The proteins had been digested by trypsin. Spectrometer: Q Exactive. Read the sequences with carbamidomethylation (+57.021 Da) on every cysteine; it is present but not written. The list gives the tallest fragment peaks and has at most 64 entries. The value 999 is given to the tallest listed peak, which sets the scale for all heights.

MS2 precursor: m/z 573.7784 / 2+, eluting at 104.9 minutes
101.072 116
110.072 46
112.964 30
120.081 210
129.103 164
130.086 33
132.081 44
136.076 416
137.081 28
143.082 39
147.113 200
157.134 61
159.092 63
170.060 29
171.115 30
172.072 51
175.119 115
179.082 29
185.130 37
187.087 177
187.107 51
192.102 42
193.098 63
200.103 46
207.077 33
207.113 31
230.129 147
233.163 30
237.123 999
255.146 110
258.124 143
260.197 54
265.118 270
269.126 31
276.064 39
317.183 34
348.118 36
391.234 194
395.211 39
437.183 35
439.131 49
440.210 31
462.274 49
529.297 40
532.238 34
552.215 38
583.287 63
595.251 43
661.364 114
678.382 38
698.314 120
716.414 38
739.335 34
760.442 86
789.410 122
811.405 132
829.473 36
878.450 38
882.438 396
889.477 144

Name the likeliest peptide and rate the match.
#1 TYAIDCYLK (99%)

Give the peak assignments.
  237.123 a2
  136.076 Y immonium
  882.438 y7
  265.118 b2
  147.113 y1
  129.103 y1-18
  811.405 y6
  698.314 y5
  583.287 y4
  157.134 int AI-28
  260.197 y2
  439.131 int DCY
  276.064 int DC
  552.215 int IDCY
  185.130 int AI
  437.183 int CYL
  130.086 y1-17
  137.081 Y immonium 13C

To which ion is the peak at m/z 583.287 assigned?
The ion at m/z 583.287 is y4, corresponding to the last 4 residues (CYLK), charge 1+.

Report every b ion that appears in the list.
b2.

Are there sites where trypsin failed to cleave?
None present.